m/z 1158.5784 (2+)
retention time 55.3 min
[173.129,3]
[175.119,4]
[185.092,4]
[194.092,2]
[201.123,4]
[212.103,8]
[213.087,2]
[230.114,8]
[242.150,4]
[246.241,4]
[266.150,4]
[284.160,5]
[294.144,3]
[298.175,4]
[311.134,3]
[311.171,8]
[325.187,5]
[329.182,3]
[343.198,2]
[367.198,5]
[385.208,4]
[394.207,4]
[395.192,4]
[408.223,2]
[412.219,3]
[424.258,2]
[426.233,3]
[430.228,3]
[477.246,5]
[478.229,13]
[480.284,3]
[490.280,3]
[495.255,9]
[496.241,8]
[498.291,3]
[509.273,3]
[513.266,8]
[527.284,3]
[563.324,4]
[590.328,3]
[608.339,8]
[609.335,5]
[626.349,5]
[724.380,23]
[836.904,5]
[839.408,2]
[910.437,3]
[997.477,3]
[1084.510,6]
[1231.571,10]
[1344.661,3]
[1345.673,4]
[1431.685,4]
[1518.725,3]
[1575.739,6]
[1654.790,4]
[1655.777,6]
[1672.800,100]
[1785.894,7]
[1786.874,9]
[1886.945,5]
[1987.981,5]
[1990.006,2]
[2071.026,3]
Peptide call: QTVTTLPGSSIFSSADSFAMIR (0.99)
Mods: none
Calculated mass: 2315.1467 Da
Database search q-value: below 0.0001
Precursor neutral mass: 2315.142 Da
Peak assignments:
[173.129,3] (internal TV-CO)
[175.119,4] (y1)
[185.092,4] (none)
[194.092,2] (none)
[201.123,4] (internal TV)
[212.103,8] (b2-H2O)
[213.087,2] (b2-NH3)
[230.114,8] (b2)
[242.150,4] (none)
[246.241,4] (none)
[266.150,4] (none)
[284.160,5] (none)
[294.144,3] (none)
[298.175,4] (none)
[311.134,3] (none)
[311.171,8] (b3-H2O)
[325.187,5] (none)
[329.182,3] (b3)
[343.198,2] (none)
[367.198,5] (none)
[385.208,4] (none)
[394.207,4] (none)
[395.192,4] (none)
[408.223,2] (none)
[412.219,3] (b4-H2O)
[424.258,2] (none)
[426.233,3] (none)
[430.228,3] (b4)
[477.246,5] (none)
[478.229,13] (none)
[480.284,3] (none)
[490.280,3] (y4)
[495.255,9] (none)
[496.241,8] (none)
[498.291,3] (none)
[509.273,3] (none)
[513.266,8] (b5-H2O)
[527.284,3] (none)
[563.324,4] (none)
[590.328,3] (none)
[608.339,8] (none)
[609.335,5] (none)
[626.349,5] (b6-H2O)
[724.380,23] (y6)
[836.904,5] (y16(2+))
[839.408,2] (y7)
[910.437,3] (y8)
[997.477,3] (y9)
[1084.510,6] (y10)
[1231.571,10] (y11)
[1344.661,3] (y12)
[1345.673,4] (y12+i)
[1431.685,4] (y13)
[1518.725,3] (y14)
[1575.739,6] (y15)
[1654.790,4] (y16-H2O)
[1655.777,6] (y16-NH3)
[1672.800,100] (y16)
[1785.894,7] (y17)
[1786.874,9] (none)
[1886.945,5] (y18)
[1987.981,5] (y19)
[1990.006,2] (none)
[2071.026,3] (none)

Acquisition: Proteins were subjected to digestion with trypsin. Analysis was carried out on Q Exactive.